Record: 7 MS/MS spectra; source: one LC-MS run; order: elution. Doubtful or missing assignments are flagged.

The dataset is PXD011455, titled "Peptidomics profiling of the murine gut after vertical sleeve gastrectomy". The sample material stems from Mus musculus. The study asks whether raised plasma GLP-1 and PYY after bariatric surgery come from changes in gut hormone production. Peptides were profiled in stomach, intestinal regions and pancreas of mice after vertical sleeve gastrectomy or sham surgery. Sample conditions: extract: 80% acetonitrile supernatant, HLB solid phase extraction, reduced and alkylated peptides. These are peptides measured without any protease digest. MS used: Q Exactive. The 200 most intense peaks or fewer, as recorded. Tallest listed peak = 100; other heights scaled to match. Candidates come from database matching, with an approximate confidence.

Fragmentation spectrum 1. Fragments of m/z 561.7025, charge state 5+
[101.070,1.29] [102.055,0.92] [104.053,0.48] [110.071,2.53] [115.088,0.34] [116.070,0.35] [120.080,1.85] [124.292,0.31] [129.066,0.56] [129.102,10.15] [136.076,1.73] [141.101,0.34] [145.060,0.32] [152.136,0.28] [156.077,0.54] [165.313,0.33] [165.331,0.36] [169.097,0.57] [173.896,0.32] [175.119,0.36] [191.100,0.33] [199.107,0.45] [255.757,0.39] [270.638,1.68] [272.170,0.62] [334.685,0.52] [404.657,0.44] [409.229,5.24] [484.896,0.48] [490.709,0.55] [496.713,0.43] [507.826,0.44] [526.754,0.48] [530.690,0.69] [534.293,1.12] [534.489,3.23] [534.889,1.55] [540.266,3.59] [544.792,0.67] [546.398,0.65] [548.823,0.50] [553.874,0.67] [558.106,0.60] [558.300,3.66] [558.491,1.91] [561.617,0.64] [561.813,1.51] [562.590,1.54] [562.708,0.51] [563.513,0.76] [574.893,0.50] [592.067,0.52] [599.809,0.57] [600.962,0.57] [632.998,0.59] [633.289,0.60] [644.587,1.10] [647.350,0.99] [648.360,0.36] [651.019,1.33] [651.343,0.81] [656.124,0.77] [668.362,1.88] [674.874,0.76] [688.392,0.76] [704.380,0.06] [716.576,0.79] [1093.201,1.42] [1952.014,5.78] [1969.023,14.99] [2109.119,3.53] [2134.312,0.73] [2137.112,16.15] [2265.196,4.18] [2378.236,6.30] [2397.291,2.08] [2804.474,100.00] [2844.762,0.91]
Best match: VRSLRNEEANKARYPPSPAKMPRH
Probability correct: 60%
Not ruled out: -
Peak annotations: 2804.474 [precursor], 2137.112 [b19], 1969.023 [b17], 2378.236 [b21-H2O], 1952.014 [b17-NH3], 409.229 [y3], 2265.196 [b20], 558.300 [precursor-NH3^5], 540.266 [y4], 2109.119 [a19], 110.071 [immonium H], 668.362 [y5], 120.080 [b2-NH3^2], 136.076 [immonium Y], 270.638 [y4^2], 102.055 [immonium E], 651.343 [y5-NH3], 558.106 [precursor-H2O^5], 156.077 [y1], 334.685 [y5^2], 104.053 [immonium M]

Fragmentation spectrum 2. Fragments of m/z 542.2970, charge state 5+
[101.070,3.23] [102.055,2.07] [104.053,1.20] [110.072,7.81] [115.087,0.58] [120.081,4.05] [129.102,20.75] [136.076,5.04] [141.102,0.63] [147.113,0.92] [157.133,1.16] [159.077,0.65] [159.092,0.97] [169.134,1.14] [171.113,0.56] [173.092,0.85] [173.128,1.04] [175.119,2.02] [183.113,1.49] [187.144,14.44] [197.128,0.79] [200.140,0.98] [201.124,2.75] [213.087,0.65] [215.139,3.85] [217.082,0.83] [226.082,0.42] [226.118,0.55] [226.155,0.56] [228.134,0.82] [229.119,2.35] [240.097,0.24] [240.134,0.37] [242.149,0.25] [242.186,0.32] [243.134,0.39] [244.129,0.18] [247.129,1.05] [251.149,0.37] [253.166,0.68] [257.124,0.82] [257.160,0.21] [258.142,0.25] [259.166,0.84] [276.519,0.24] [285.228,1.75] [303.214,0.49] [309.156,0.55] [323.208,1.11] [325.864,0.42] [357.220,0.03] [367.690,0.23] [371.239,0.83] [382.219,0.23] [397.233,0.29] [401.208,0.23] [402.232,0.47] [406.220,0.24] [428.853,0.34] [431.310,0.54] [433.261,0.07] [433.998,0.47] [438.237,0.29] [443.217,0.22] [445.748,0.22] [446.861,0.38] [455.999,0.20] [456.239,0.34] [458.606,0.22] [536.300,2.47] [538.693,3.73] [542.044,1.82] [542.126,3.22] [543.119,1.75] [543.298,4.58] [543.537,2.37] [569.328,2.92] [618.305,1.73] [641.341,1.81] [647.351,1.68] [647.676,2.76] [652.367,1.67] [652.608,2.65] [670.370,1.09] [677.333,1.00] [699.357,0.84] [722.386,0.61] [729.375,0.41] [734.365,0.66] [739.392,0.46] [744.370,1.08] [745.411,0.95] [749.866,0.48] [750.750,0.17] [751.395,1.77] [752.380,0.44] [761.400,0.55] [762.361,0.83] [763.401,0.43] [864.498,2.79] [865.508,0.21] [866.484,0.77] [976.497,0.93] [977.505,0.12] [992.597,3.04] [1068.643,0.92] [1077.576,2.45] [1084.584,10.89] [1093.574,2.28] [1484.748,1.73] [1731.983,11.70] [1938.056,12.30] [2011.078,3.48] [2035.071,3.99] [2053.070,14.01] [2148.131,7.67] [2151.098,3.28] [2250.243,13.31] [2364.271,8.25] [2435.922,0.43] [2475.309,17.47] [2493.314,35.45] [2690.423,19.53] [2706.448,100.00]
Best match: TLENPQRHPGWQGTLKATNFKKR
Probability correct: 90%
Not ruled out: -
Modifications: none | Elemental formula: C120H191N39O33 | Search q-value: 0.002 | Protein match: Bile salt-activated lipase (Cel, Q64285) | Protein positions: 61-83
Peak annotations: 2493.314 [y21], 2475.309 [y21-H2O], 187.144 [a2], 2250.243 [y19], 1731.983 [y15], 2364.271 [y20], 110.072 [immonium H], 120.081 [immonium F], 215.139 [b2], 538.693 [precursor-H2O^5], 101.070 [immonium Q], 992.597 [y8], 864.498 [y7], 102.055 [immonium E], 175.119 [y1], 159.092 [immonium W], 976.497 [b8], 197.128 [b2-H2O], 866.484 [y15^2], 431.310 [y3], 303.214 [y2], 397.233 [y6^2], 382.219 [internal-PQR], 865.508 [y7 iso1], 750.750 [y19^3], 977.505 [b8 iso1]

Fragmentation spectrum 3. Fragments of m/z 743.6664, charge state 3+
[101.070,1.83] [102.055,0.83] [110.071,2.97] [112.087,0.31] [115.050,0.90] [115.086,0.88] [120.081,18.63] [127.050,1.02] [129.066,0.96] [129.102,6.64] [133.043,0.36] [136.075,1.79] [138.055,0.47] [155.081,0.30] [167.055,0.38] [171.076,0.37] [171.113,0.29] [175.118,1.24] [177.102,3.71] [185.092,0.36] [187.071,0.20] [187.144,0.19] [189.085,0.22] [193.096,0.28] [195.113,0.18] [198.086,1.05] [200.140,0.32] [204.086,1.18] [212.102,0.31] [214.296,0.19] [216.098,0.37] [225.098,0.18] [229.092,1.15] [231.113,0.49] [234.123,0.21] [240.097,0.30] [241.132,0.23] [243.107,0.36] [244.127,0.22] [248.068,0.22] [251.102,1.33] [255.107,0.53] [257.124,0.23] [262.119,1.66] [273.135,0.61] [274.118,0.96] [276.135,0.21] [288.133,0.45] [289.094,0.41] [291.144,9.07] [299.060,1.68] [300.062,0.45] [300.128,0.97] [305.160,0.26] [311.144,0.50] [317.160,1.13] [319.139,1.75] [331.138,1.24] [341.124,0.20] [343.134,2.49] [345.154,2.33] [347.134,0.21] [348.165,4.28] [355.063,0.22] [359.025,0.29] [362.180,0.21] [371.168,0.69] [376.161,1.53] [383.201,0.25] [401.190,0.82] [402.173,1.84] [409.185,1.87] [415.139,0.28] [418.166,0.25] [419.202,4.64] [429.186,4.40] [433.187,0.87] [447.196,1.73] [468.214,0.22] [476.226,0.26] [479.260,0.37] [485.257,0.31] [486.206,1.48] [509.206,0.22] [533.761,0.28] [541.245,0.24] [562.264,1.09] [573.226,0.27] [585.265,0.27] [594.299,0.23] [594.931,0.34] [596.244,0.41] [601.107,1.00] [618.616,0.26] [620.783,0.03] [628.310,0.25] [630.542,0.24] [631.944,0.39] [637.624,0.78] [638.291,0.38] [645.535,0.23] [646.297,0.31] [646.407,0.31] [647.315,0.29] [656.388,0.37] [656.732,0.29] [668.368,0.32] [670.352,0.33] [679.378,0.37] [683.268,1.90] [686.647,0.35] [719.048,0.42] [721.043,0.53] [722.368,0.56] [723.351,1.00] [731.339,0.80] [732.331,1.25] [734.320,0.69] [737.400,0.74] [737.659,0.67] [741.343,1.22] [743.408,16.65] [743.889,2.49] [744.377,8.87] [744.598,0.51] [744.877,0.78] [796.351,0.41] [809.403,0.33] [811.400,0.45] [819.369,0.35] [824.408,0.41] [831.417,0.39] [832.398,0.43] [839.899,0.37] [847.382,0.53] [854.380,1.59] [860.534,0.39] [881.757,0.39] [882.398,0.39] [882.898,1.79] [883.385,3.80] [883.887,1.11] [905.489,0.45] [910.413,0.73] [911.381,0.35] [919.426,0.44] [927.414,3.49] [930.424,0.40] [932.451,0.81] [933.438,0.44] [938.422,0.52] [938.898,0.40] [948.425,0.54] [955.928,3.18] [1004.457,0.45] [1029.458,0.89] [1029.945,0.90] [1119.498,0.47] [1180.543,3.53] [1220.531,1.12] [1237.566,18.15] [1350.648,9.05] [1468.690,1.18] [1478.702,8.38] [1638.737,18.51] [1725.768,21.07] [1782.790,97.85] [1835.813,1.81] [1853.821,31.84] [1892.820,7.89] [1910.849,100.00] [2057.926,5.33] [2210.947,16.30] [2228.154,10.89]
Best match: GGGFGAGSC[+57.0215]QLGGGRNISSC[+57.0215]SSR
Probability correct: 99%
Not ruled out: -
Modifications: carbamidomethylation on C9 and carbamidomethylation on C20 | Elemental formula: C86H141N33O33S2 | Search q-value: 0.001 | Protein match: Keratin, type I cytoskeletal 13 (Krt13, P08730) | Protein positions: 13-35
Peak annotations: 1910.849 [y19], 1782.790 [y17], 1853.821 [y18], 1725.768 [y16], 120.081 [immonium F], 1638.737 [y15], 1237.566 [y12], 291.144 [a4], 1350.648 [y13], 1478.702 [y14], 1892.820 [y19-H2O], 2057.926 [y20], 419.202 [a6], 429.186 [b6-H2O], 348.165 [a5], 883.385 [y17-NH3^2], 1180.543 [y11], 927.414 [y18^2], 955.928 [y19^2], 683.268 [y6], 101.070 [immonium Q], 1835.813 [y18-H2O], 882.898 [y17-H2O^2], 319.139 [b4], 447.196 [b6], 262.119 [internal-GGF], 854.380 [y16-H2O^2], 376.161 [b5], 486.206 [b7-H2O], 175.118 [y1], 1220.531 [y12-NH3], 883.887 [y17-NH3^2 iso1], 562.264 [y10^2], 198.086 [internal-AGS-H2O], 129.066 [internal-GA], 115.050 [b2], 1029.458 [y20^2], 731.339 [y14-NH3^2], 737.659 [precursor-H2O^3], 255.107 [y4^2], 596.244 [y5], 796.351 [y7], 289.094 [internal-C[+57.0215]Q], 216.098 [internal-AGS], 133.043 [immonium C(cam)], 686.647 [y20^3], 112.087 [immonium R-NH3], 171.113 [internal-LG], 533.761 [y9^2], 248.068 [internal-SC[+57.0215]], 509.206 [y4], 276.135 [internal-FGA]

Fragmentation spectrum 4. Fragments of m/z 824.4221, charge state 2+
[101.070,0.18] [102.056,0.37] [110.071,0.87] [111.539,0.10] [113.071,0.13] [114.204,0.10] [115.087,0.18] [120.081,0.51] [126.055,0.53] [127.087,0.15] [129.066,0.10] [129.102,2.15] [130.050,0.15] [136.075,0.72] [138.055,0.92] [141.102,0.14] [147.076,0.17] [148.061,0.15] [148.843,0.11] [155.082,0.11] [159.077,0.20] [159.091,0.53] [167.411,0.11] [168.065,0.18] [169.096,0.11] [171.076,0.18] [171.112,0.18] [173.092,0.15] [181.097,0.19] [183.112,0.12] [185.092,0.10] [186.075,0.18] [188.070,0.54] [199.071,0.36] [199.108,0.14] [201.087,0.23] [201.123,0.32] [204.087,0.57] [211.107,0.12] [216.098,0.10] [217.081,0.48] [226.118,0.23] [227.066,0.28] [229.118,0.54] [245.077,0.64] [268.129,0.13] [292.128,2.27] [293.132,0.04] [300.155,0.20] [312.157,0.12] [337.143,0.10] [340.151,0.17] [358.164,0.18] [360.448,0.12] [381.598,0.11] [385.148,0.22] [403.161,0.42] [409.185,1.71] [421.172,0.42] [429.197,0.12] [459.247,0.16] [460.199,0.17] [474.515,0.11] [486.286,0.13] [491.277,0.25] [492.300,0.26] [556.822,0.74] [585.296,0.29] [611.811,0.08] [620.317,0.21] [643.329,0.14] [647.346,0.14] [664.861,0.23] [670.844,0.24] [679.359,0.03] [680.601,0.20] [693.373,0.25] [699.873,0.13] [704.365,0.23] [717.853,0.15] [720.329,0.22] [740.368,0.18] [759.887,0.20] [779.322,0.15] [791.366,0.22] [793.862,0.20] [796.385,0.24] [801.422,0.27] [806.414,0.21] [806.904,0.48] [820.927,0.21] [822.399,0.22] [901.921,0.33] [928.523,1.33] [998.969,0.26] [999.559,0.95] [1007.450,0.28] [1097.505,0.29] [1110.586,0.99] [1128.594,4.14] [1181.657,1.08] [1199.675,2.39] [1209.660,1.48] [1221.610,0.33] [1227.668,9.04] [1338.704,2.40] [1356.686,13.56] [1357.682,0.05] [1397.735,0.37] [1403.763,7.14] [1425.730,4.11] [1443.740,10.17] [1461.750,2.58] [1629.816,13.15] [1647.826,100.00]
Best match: EDIARKSKAEVESW
Probability correct: 90%
Not ruled out: -
Modifications: none | Elemental formula: C71H114N20O25 | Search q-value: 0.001 | Protein match: Keratin, type II cytoskeletal 4 (Krt4, P07744) | Protein positions: 325-338
Peak annotations: 1647.826 [precursor], 1443.740 [b13], 1227.668 [b11], 1403.763 [y12], 1128.594 [b10], 1425.730 [b13-H2O], 1338.704 [b12-H2O], 1199.675 [a11], 292.128 [y2], 1209.660 [b11-H2O], 928.523 [b8], 1110.586 [b10-H2O], 999.559 [b9], 245.077 [b2], 159.091 [immonium W], 217.081 [a2], 403.161 [y3-H2O], 421.172 [y3], 102.056 [a1], 585.296 [b5], 227.066 [b2-H2O], 491.277 [b9-H2O^2], 693.373 [y12-H2O^2], 720.329 [y6], 759.887 [y13^2], 300.155 [internal-DIA], 358.164 [b3], 340.151 [b3-H2O], 429.197 [b4], 293.132 [y2 iso1]

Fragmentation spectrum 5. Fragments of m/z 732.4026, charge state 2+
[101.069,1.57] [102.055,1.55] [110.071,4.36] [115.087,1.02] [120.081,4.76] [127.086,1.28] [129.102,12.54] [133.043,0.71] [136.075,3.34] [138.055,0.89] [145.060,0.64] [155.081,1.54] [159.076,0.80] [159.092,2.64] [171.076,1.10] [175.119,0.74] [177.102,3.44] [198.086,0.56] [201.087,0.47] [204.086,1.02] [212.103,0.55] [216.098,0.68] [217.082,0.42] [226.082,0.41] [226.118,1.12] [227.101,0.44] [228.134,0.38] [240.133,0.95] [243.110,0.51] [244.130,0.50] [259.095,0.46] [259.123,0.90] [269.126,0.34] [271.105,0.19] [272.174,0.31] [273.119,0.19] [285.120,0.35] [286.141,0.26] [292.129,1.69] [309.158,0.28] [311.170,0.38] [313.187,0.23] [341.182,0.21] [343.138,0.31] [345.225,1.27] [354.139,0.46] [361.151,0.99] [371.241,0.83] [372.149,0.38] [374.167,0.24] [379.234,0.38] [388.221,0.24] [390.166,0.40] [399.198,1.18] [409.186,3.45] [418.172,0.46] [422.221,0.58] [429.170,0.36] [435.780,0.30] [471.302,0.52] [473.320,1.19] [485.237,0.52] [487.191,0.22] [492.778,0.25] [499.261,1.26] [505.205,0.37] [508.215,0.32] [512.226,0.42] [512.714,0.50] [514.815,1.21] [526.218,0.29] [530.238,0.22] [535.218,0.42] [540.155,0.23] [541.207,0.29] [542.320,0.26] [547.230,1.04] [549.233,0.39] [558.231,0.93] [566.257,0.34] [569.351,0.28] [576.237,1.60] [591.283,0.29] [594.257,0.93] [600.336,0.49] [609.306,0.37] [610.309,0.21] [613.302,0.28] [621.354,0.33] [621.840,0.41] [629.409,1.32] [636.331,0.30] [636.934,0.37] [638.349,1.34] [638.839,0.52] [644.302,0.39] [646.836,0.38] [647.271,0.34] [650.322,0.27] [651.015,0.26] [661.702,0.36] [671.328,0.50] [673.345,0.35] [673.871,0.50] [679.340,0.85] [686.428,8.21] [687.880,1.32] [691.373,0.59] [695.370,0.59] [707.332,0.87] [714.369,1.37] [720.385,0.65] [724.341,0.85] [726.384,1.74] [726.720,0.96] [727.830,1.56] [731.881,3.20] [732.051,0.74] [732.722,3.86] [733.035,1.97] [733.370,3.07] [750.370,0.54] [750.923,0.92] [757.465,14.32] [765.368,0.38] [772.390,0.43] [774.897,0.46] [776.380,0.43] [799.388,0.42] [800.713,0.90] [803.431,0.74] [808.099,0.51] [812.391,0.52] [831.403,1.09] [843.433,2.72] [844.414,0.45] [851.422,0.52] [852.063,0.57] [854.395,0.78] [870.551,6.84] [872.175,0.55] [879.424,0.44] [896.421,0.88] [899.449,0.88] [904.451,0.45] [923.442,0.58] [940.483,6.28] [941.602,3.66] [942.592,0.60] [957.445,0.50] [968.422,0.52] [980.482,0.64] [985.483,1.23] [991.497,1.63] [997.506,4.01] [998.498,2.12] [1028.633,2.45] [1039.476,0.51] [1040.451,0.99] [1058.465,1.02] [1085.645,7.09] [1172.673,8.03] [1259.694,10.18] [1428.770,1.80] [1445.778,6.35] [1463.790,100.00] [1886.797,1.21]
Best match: GFSSGSAIAGGVKRVA
Probability correct: 99%
Not ruled out: -
Modifications: none | Elemental formula: C63H106N20O20 | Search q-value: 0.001 | Protein match: Keratin, type II cytoskeletal 4 (Krt4, P07744) | Protein positions: 14-29
Peak annotations: 1463.790 [precursor], 757.465 [y8], 1259.694 [y14], 686.428 [y7], 1172.673 [y13], 1085.645 [y12], 870.551 [y9], 120.081 [immonium F], 941.602 [y10], 177.102 [a2], 1028.633 [y11], 292.129 [b3], 991.497 [b12], 576.237 [b7-H2O], 638.349 [b14^2], 687.880 [b15^2], 629.409 [y6], 345.225 [y3], 514.815 [y11^2], 473.320 [y4], 361.151 [b4-H2O], 594.257 [b7], 707.332 [b8], 679.340 [a8], 216.098 [internal-GSA], 695.370 [y15-NH3^2], 198.086 [internal-GSA-H2O], 471.302 [y10^2], 418.172 [b5-H2O], 621.840 [y14-NH3^2], 379.234 [y8^2], 505.205 [b6-H2O], 566.257 [a7], 621.354 [y14-H2O^2], 435.780 [y9^2], 313.187 [internal-AIAG]

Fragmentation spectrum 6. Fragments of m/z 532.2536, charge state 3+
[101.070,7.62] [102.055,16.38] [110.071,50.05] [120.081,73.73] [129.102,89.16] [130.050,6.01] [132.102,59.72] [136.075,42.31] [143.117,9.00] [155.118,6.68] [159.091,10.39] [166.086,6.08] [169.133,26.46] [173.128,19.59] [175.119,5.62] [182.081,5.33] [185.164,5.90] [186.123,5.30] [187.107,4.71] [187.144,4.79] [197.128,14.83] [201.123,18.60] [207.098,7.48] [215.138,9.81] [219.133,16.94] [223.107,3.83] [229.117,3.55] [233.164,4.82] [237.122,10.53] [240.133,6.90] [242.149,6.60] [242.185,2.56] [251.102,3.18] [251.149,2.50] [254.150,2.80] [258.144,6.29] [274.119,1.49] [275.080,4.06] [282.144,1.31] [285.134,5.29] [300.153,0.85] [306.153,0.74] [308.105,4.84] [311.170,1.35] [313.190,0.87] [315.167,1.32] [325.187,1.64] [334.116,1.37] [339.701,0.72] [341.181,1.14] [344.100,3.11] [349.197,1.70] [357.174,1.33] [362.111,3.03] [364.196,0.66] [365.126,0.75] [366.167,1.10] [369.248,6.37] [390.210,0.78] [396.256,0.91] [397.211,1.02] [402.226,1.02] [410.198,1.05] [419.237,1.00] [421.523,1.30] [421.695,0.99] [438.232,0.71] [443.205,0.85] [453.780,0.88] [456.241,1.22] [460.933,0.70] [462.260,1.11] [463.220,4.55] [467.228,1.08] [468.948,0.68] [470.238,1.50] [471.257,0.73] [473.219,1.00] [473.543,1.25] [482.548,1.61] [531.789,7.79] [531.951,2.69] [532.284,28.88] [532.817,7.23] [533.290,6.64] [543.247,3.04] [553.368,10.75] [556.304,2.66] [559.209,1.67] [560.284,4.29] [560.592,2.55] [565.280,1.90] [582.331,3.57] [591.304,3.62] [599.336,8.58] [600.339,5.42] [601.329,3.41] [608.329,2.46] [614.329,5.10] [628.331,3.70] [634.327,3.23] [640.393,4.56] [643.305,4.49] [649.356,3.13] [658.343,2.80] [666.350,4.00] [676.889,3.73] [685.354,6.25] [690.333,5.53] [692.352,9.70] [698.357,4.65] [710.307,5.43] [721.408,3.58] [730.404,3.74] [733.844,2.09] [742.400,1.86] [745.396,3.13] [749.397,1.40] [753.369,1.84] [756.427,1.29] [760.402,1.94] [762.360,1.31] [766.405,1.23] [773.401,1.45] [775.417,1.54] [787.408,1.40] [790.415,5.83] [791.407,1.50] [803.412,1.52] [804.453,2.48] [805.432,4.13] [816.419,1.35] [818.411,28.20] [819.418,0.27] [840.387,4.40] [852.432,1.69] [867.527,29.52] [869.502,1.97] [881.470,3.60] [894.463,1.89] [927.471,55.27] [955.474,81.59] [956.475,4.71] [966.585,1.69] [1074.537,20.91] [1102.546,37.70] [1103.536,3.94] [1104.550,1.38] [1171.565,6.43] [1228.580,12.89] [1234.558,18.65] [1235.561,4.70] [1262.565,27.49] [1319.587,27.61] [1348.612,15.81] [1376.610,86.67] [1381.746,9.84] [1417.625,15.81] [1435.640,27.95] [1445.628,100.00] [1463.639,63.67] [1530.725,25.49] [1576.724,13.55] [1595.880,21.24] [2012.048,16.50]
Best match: LQDRTGFHFC[+57.0215]GGSL
Probability correct: 99%
Not ruled out: -
Modifications: carbamidomethylation on C10 | Elemental formula: C69H103N21O21S | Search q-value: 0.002 | Protein match: Chymotrypsinogen B (Ctrb1, Q9CR35) | Protein positions: 51-64
Peak annotations: 1445.628 [b13-H2O], 1376.610 [b12], 955.474 [b8], 120.081 [immonium F], 1463.639 [b13], 132.102 [y1], 927.471 [a8], 110.071 [immonium H], 1102.546 [b9], 818.411 [b7], 1435.640 [a13], 1319.587 [b11], 1262.565 [b10], 1074.537 [a9], 201.123 [y2-H2O], 219.133 [y2], 1348.612 [a12], 101.070 [immonium Q], 242.149 [b2], 258.144 [y3-H2O], 790.415 [a7], 285.134 [internal-FH], 614.329 [b5], 308.105 [internal-FC[+57.0215]], 956.475 [b8 iso1], 275.080 [internal-C[+57.0215]GG], 362.111 [internal-C[+57.0215]GGS], 357.174 [b3], 315.167 [y4-H2O], 443.205 [internal-TGFH], 365.126 [internal-FC[+57.0215]G], 819.418 [b7 iso1]

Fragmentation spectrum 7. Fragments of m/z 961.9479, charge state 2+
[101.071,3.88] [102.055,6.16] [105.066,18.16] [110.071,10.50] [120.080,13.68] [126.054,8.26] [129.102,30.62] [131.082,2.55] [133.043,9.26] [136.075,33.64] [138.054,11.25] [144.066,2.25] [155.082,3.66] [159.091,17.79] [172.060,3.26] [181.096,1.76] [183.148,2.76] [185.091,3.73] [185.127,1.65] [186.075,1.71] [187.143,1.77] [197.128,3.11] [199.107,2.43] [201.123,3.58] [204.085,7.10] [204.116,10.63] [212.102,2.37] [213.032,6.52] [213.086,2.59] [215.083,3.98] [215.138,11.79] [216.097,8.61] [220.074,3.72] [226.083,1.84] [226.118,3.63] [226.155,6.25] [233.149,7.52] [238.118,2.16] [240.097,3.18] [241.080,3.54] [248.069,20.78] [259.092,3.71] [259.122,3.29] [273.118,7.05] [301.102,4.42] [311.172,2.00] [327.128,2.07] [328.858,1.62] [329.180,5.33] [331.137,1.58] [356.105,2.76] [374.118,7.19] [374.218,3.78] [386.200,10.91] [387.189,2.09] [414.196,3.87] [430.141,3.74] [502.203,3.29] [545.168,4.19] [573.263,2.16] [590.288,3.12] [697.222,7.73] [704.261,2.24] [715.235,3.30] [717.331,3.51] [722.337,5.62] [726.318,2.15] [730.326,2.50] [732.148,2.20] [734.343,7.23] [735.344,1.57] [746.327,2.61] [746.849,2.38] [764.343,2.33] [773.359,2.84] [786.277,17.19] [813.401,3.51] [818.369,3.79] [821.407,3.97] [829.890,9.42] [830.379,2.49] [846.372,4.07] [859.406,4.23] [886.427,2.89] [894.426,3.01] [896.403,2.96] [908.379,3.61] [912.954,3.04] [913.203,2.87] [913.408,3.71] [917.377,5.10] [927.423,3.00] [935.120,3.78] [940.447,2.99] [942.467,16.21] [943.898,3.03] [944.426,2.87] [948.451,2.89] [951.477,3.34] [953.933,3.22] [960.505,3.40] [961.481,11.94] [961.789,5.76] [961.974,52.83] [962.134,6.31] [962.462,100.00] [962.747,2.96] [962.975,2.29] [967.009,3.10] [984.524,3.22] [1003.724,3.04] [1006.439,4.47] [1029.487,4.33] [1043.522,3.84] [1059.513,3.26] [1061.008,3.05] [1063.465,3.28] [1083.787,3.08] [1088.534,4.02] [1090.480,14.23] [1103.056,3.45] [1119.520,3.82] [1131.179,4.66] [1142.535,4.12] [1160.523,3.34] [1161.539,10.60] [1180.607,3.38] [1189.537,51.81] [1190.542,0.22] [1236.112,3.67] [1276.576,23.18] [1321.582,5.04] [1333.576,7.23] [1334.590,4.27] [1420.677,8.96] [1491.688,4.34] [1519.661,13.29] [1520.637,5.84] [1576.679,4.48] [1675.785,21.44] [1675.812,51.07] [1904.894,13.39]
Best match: SC[+57.0215]PSAGTRC[+57.0215]LVSGWGNTL
Probability correct: 99%
Not ruled out: -
Modifications: carbamidomethylation on C2 and carbamidomethylation on C9 | Elemental formula: C79H127N25O27S2 | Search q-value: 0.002 | Protein match: trypsin (Prss3b, Q9CPN9) | Protein positions: 132-149
Peak annotations: 1189.537 [b11], 1675.812 [y16], 1276.576 [b12], 248.069 [b2], 159.091 [immonium W], 1090.480 [b10], 1519.661 [b14], 215.138 [y2-H2O], 386.200 [y4-H2O], 1161.539 [a11], 829.890 [y16-NH3^2], 133.043 [immonium C(cam)], 1420.677 [y13], 216.097 [internal-SAG], 233.149 [y2], 734.343 [y7], 1333.576 [b13], 273.118 [internal-GNT], 329.180 [y3-H2O], 1576.679 [b15], 1334.590 [b13 iso1], 1088.534 [y10-H2O], 414.196 [internal-PSAGT], 220.074 [a2], 717.331 [y7-NH3], 590.288 [y5], 896.403 [b17^2], 573.263 [y5-NH3], 387.189 [y4-NH3], 331.137 [internal-SGW], 735.344 [y7 iso1], 1190.542 [b11 iso1]